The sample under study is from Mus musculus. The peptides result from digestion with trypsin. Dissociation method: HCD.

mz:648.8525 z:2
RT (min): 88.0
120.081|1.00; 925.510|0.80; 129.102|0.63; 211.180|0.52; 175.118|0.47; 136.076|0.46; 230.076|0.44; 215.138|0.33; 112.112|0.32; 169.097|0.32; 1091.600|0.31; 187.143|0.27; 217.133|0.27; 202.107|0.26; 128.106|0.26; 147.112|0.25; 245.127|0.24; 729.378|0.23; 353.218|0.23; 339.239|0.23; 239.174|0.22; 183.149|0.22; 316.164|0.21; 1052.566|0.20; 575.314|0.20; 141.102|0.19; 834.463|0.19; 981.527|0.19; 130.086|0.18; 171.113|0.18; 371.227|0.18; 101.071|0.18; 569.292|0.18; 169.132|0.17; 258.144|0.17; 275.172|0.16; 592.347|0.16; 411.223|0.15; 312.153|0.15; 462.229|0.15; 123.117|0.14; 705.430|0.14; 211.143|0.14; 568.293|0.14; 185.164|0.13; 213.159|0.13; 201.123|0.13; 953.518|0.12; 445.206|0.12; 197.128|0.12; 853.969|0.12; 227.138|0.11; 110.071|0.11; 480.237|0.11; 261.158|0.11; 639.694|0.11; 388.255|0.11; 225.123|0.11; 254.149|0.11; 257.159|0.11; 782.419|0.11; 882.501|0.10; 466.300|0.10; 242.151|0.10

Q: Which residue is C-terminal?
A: Lysine [K].

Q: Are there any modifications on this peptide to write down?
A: No modification to report.

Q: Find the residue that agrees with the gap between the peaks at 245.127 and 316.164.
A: The difference is 71.037, which corresponds to alanine (A), residue mass 71.037.

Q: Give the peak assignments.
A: Imm-F at 120.081, y1-H2O at 129.102, a2 at 217.133, y1 at 147.112, b2 at 245.127, y6++ at 353.218, b3 at 316.164, y9 at 1052.566, y10++ at 575.314, y7 at 834.463, y8 at 981.527, y1-NH3 at 130.086, y3-NH3 at 371.227, Imm-Q at 101.071, y2-NH3 at 258.144, y2 at 275.172, y5 at 592.347, y6 at 705.430, internal PAFE at 445.206, y3 at 388.255, y2-H2O at 257.159

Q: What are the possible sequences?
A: FPAFELGFLQK (confidence 99%)

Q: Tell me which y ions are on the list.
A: y1, y2, y3, y5, y6, y7, y8, y9 and y10.

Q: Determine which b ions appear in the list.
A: b2 and b3.